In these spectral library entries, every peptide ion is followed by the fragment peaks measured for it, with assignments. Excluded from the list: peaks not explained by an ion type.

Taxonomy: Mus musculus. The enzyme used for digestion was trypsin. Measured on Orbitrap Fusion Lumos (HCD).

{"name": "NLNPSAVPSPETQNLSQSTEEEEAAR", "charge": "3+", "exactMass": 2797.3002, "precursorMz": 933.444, "m_z": [175.119, 185.092, 199.108, 200.139, 211.108, 212.104, 227.103, 228.135, 238.119, 256.130, 310.139, 317.194, 328.149, 342.178, 355.198, 446.237, 456.210, 575.280, 580.275, 679.344, 683.338, 696.370, 704.321, 833.365, 1021.445, 1132.476, 1149.499, 1236.534, 1349.617, 1463.658], "ab": [24.2, 12.9, 10.9, 38.6, 19.3, 10.2, 12.4, 62.1, 16.3, 26.0, 10.4, 13.0, 10.3, 19.2, 17.6, 15.0, 10.2, 22.5, 11.6, 13.6, 20.7, 13.6, 28.8, 28.2, 62.5, 15.0, 32.6, 100.0, 18.5, 21.2], "ion": ["y1", "internal PS", "internal PE-CO", "a2", "b2-NH3", "internal NP", "internal PE", "b2", "internal PSA-H2O", "internal PSA", "internal PET-H2O", "y3", "internal PET", "b3", "internal PSAV", "y4", "internal PETQ", "y5", "b6-NH3", "b7-NH3", "internal PETQNL", "b7", "y6", "y7", "y9", "y10-NH3", "y10", "y11", "y12", "y13"]}
How sure: firm, 99%

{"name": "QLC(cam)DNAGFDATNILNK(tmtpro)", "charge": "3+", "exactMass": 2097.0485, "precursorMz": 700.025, "m_z": [120.081, 214.155, 216.098, 242.150, 263.103, 276.065, 305.215, 320.124, 385.154, 390.107, 451.320, 461.146, 548.337, 565.364, 661.423, 678.448, 684.279, 685.262, 702.293, 742.283, 759.312, 791.534, 1003.393, 1021.407], "ab": [25.4, 15.9, 9.3, 8.3, 9.6, 5.6, 22.3, 10.7, 10.7, 8.6, 47.9, 5.4, 16.8, 100.0, 8.1, 73.2, 6.6, 25.6, 6.7, 13.2, 10.5, 5.6, 7.3, 9.9], "ion": ["imm F", "a2", "internal TN", "b2", "internal FD", "internal C(cam)D", "tag ion", "internal GFD", "b3-NH3", "internal C(cam)DN", "y1", "internal C(cam)DNA", "y2-NH3", "y2", "y3-NH3", "y3", "b6-H2O", "b6-NH3", "b6", "b7-NH3", "b7", "y4", "b9-H2O", "b9"]}
How sure: firm, 99%

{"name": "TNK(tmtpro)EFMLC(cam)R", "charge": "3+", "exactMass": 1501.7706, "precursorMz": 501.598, "m_z": [102.055, 120.081, 175.119, 188.103, 199.071, 216.098, 277.119, 305.215, 318.123, 324.704, 335.150, 431.208, 448.234, 547.353, 562.353, 579.275, 631.375, 644.348, 648.404, 676.396, 726.344, 777.442, 837.375, 855.386], "ab": [11.7, 33.1, 33.5, 8.2, 11.7, 50.8, 7.3, 84.6, 30.7, 22.9, 19.2, 14.4, 44.9, 18.7, 14.0, 98.8, 8.8, 27.1, 12.0, 8.5, 100.0, 7.9, 14.0, 55.1], "ion": ["imm E", "imm F", "y1", "a2", "b2-NH3", "b2", "internal EF", "tag ion", "y2-NH3", "b3(2+)", "y2", "y3-NH3", "y3", "internal NK(tmtpro)", "internal K(tmtpro)E", "y4", "b3-NH3", "y7(2+)", "b3", "internal NK(tmtpro)E", "y5", "b4", "y6-H2O", "y6"]}
How sure: firm, 99%

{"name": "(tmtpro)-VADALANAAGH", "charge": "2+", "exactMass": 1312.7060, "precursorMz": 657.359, "m_z": [110.071, 156.077, 186.087, 195.088, 213.098, 284.135, 305.215, 355.172, 376.288, 404.283, 469.215, 475.320, 590.348, 661.384, 746.475, 774.469, 845.505, 959.547, 1030.586, 1101.623], "ab": [38.8, 100.0, 9.0, 16.4, 78.5, 24.6, 15.9, 11.4, 9.9, 27.0, 8.3, 9.7, 48.3, 89.1, 7.6, 52.5, 38.6, 31.1, 25.0, 14.5], "ion": ["imm H", "y1", "internal AN", "y2-H2O", "y2", "y3", "tag ion", "y4", "a1", "b1", "y5", "b2", "b3", "b4", "a5", "b5", "b6", "b7", "b8", "b9"]}
How sure: firm, 99%

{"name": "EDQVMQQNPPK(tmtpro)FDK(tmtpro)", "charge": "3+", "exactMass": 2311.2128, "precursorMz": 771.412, "m_z": [101.071, 227.067, 244.093, 260.107, 305.215, 355.125, 373.136, 451.320, 454.194, 472.204, 621.890, 670.416, 713.417, 727.437, 889.511], "ab": [10.8, 7.6, 12.2, 7.4, 9.3, 28.6, 26.9, 18.8, 14.0, 9.1, 30.2, 100.0, 7.3, 12.7, 8.3], "ion": ["imm Q", "b2-H2O", "internal DQ", "internal MQ", "tag ion", "b3-H2O", "b3", "y1", "b4-H2O", "b4", "y5(2+)", "y6(2+)", "y3", "y7(2+)", "internal PPK(tmtpro)FD"]}
How sure: firm, 99%